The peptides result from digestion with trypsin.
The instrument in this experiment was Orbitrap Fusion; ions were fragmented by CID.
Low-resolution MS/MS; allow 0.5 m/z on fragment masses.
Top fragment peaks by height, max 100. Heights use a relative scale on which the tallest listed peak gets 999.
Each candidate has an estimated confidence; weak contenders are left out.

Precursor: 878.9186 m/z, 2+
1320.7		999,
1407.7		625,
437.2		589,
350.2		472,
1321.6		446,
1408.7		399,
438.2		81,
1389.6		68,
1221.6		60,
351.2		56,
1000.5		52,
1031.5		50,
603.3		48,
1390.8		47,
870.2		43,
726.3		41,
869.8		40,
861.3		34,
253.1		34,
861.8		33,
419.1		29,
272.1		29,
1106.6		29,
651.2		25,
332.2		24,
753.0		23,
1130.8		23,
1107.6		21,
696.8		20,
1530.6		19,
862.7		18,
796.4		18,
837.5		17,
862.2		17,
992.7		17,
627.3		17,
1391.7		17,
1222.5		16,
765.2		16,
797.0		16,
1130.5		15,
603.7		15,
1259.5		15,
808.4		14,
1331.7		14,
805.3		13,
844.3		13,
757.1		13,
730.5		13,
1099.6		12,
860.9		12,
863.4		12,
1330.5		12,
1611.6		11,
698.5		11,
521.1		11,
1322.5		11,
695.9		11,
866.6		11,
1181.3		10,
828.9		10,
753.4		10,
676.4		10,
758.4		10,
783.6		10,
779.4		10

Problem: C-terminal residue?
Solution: The residue is phenylalanine (F).

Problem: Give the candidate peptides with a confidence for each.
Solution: IIAEAEVHENDVSPSF [0.99]

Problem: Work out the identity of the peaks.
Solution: 253.1 y2; 332.2 y3-H2O; 350.2 y3; 351.2 y3 13C; 419.1 y4-H2O; 437.2 y4; 438.2 y4 13C; 651.2 y6; 726.3 b7; 753.0 b14²⁺; 869.8 prec-H2O²⁺; 1031.5 y9; 1106.6 b10; 1107.6 b10 13C; 1221.6 b11; 1222.5 b11 13C; 1320.7 b12; 1321.6 b12 13C; 1389.6 b13-H2O; 1407.7 b13; 1408.7 b13 13C

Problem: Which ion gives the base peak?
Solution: That's b12 at m/z 1320.7, in other words the first 12 residues (IIAEAEVHENDV), charge 1+.

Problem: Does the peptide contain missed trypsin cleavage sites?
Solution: Missed sites: 0.

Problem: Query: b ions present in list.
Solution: b7, b10, b11, b12, b13 and b14.

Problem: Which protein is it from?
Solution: Pyruvate kinase (AB1Y20_019140, A0AB34JQV2), residues 406 to 421.